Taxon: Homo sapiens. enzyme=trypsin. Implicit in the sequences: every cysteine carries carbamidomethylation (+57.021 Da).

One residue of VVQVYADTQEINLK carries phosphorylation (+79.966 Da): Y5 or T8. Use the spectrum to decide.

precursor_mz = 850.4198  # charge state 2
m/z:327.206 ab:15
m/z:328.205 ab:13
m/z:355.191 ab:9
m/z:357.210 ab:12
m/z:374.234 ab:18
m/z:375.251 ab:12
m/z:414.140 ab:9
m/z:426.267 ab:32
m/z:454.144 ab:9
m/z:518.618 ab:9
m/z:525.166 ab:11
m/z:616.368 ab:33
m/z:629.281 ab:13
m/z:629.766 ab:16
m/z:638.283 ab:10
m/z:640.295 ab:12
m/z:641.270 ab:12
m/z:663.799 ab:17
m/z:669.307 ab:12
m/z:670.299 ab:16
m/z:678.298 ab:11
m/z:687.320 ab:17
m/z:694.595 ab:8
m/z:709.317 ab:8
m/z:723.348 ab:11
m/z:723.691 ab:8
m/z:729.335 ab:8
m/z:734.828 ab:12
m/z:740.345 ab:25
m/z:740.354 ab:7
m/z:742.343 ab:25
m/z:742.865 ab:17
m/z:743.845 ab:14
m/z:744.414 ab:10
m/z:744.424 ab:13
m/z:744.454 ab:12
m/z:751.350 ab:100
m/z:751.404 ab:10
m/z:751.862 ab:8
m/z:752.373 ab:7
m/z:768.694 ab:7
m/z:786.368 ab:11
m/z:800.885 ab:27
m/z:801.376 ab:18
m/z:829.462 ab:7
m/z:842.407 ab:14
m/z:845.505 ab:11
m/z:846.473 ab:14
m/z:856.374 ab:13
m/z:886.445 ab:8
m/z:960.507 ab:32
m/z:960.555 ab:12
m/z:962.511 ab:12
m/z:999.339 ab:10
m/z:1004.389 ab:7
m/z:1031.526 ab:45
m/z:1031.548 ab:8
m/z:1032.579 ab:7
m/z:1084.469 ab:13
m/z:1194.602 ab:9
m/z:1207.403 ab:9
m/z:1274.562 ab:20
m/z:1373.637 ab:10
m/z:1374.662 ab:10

b6 at 740.345, y8 at 960.507 and y9 at 1031.526 will fit Y5 but will not fit T8. With the modification at Y5, the peptide reads VVQVY(+79.97)ADTQEINLK.

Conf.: 99%
Marked peaks:
327.21  b3
357.21  y3-NH3
374.23  y3
414.14  internal VY(+79.97)A
426.27  b4
616.37  y5
629.28  y10-NH3++
669.31  b5
687.32  y11++
740.35  b6
742.34  y12-H2O++
744.42  y6
751.35  y12++
800.89  y13++
960.51  y8
1031.53  y9
1084.47  b9
1274.56  y10
1373.64  y11